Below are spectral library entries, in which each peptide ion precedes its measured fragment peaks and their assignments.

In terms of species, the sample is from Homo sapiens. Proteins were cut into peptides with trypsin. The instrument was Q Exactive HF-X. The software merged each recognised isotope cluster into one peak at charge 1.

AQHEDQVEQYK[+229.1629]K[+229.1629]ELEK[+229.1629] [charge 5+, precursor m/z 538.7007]
101.071,9 Imm-Q
102.055,14 Imm-E
110.072,32 Imm-H
120.081,7
136.076,12 Imm-Y
156.124,5
157.134,6
159.113,7
173.150,5
175.119,9
183.113,6
187.108,5
215.140,9
230.171,62 tag ion
240.135,10
248.182,5
249.099,8
267.110,10
330.272,5
337.163,10 b3
376.277,25 y1
382.137,10 int. HED
466.206,6 b4
510.195,6 int. QHED
581.232,14 b5
598.259,17
618.405,7 y3
649.331,5
701.321,5
709.292,22 b6
729.316,11
763.339,9
1008.629,9
1076.583,12
1104.706,9 y5
1246.896,8
1402.016,20
1457.866,7
1461.968,12 y6
1468.905,15
1517.042,10
1548.991,5
1577.939,5
1580.942,13
1597.966,15
1613.985,23
1625.028,29 y7
1707.996,17
1711.005,6
1727.011,32
1736.063,18 y8-NH3
1753.088,56 y8
1795.133,5
1847.091,10
1864.121,35 y9-H2O
1882.131,76 y9
1981.198,13 y10
2011.247,5
2091.319,5
2093.229,5
2164.363,55
2224.429,5
2320.484,100
2448.579,13
P(correct): 99%